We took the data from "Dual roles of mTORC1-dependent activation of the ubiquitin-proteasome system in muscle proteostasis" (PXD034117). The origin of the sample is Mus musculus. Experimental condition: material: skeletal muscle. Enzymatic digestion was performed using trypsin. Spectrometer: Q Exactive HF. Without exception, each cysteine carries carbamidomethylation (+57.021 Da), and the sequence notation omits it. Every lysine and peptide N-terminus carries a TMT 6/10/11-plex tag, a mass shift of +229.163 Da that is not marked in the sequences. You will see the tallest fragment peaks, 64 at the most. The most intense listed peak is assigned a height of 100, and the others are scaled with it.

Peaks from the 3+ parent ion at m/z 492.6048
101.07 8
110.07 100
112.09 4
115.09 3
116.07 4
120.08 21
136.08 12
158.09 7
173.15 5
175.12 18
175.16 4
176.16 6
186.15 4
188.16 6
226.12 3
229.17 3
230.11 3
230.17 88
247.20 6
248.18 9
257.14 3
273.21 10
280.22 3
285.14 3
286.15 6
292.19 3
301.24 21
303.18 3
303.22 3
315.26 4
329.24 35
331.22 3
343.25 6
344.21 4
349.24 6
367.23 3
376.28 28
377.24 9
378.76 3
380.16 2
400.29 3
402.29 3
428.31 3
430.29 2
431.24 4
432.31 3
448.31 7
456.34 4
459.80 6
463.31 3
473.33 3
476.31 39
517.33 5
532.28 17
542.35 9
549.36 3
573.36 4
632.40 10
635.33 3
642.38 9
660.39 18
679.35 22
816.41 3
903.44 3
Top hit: VFPSHFTQQR
Estimated probability: 99%
PTMs: only the fixed ones
Mass error: +2.8 ppm
Share of listed intensity explained: 69%
Cleavages seen: 9 of 9
Precursor neutral mass: 1474.793 Da
Ions assigned: Imm-H 110.07, whole tag 230.17, b2 476.31, b1 329.24, y5 679.35, a1 301.24, Imm-F 120.08, b4 660.39, y1 175.12, y4 532.28, a4 632.40, b4-H2O 642.38, Imm-Q 101.07, y1-NH3 158.09, a2 448.31, y2-NH3 286.15, y3 431.24, Imm-R-NH3 112.09, b3 573.36, internal HF 285.14, y2 303.18, y6 816.41, internal HF-CO 257.14, internal TQ 230.11, y7 903.44